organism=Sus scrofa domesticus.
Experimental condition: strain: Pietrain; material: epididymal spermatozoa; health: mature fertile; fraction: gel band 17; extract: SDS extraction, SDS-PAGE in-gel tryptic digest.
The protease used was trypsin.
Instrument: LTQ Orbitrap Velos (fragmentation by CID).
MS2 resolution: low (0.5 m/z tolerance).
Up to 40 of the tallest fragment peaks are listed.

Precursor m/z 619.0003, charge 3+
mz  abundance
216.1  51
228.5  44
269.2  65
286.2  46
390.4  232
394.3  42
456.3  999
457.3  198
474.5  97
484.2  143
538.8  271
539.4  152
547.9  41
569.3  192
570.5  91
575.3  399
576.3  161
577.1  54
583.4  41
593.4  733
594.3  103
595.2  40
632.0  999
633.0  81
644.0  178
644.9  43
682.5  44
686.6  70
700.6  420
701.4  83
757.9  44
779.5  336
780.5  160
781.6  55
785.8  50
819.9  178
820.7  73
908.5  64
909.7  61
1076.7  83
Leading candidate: ERPPLPPC[Carbamidomethyl]EPLLPSPR, 99%
Mass error: -1.7 ppm
Bond coverage: 9 of 15
Observed mass: 1853.979 Da
Order taken from the database: E1-R2, P3-L5, P13-R16
Explained peaks: 632.0 -> y11²⁺ | 456.3 -> y4 | 593.4 -> b5 | 700.6 -> b12²⁺ | 575.3 -> b5-H2O | 779.5 -> y7 | 538.8 -> b9²⁺ | 390.4 -> y7²⁺ | 457.3 -> y4+i | 569.3 -> y5 | 644.0 -> b11²⁺ | 576.3 -> b5-H2O+i | 780.5 -> y7+i | 594.3 -> b5+i | 474.5 -> b8²⁺ | 570.5 -> y5+i | 269.2 -> b2-NH3 | 908.5 -> y8 | 785.8 -> y14²⁺ | 286.2 -> b2 | 682.5 -> y6 | 394.3 -> b7²⁺ | 583.4 -> y10²⁺